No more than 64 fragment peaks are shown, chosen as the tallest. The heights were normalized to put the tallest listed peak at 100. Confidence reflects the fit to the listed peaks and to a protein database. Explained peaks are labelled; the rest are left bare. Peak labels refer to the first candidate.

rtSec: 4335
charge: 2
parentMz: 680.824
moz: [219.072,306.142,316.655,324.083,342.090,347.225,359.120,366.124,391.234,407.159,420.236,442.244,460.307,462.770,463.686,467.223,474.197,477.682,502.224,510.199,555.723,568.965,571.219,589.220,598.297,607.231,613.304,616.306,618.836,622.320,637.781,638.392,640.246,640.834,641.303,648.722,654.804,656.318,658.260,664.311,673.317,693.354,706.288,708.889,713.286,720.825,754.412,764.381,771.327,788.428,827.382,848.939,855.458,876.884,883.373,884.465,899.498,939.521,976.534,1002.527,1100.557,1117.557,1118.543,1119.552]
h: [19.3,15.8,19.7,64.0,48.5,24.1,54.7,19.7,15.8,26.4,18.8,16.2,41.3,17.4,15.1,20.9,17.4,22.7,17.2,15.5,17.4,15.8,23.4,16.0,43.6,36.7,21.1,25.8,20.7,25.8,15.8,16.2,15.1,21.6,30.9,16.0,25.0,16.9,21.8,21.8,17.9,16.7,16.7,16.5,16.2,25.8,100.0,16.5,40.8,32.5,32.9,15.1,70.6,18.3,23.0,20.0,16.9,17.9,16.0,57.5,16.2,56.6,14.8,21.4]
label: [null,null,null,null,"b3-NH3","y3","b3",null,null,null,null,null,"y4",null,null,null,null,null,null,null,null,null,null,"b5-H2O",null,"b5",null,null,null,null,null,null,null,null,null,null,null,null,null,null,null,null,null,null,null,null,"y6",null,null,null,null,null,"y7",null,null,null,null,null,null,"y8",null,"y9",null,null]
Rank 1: DQDFTYMILSK - 99%
Formula: C61H93N13O20S; Cleavages seen: 6 of 10; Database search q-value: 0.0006; Measured neutral mass: 1359.633 Da; Order not shown by the fragments: D1-Q2, Y6-M7, L9-K11

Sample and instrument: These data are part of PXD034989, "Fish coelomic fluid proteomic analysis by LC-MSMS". For digestion, trypsin was used. The instrument was timsTOF Pro.